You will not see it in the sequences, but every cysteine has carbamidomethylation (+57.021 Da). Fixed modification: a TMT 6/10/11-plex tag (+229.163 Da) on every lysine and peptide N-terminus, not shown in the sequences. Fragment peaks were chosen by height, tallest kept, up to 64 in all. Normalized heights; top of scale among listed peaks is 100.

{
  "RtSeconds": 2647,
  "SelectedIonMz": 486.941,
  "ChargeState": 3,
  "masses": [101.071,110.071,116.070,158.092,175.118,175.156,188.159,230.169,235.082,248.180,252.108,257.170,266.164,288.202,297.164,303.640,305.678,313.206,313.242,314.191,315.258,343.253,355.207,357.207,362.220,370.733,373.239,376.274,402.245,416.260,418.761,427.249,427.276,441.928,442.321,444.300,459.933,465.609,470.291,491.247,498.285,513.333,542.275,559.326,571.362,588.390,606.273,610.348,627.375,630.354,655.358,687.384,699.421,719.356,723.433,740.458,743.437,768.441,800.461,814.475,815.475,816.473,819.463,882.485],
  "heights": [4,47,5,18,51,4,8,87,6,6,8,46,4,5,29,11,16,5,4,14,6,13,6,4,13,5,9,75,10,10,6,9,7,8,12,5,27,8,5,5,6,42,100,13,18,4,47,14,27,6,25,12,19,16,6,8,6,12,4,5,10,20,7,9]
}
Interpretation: M(ox)NDILNHK
ID confidence: 99%
Molecular formula: C57[13C]8H109N15[15N]2O18S | Calculated mass: 1457.8066 Da | Share of listed intensity explained: 61% | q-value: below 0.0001 | Protein match: Bleomycin hydrolase (Blmh, Q8R016) | Protein positions: 177-184 | Organism: Mus musculus | Precursor neutral mass: 1457.801 Da | Order taken from the database: M1-N2
Assigned peaks:
b7(2+) 542.275
cleaved tag 230.169
y1 376.274
H immonium 110.071
b3 606.273
y2(2+) 257.170
y2 513.333
y3 627.375
b4-CH4SO 655.358
b4 719.356
y3-NH3(2+) 305.678
y3-NH3 610.348
y3(2+) 314.191
y4-NH3(2+) 362.220
b5-CH4SO 768.441
b6-CH4SO 882.485
b2-CH4SO 427.249
precursor-CH4SO(3+) 465.609
y4 740.458
int NH 252.108
y5(2+) 427.276
y5-NH3(2+) 418.761
y4-NH3 723.433
b2 491.247
y4(2+) 370.733

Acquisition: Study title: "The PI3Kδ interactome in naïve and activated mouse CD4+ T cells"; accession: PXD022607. Sample from Mus musculus. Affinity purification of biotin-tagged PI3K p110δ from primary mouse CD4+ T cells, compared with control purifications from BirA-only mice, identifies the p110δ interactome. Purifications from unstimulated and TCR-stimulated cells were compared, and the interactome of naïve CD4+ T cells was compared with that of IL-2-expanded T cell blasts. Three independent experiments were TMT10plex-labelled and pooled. Recorded for this sample: material: CD4+ T cell blasts; extract: streptavidin affinity purification; mixed: p110δ-AviTag vs control pull-down, unstimulated vs TCR-stimulated. Protein digestion was performed with trypsin. The spectra come from Q Exactive Plus, and fragmentation was by HCD.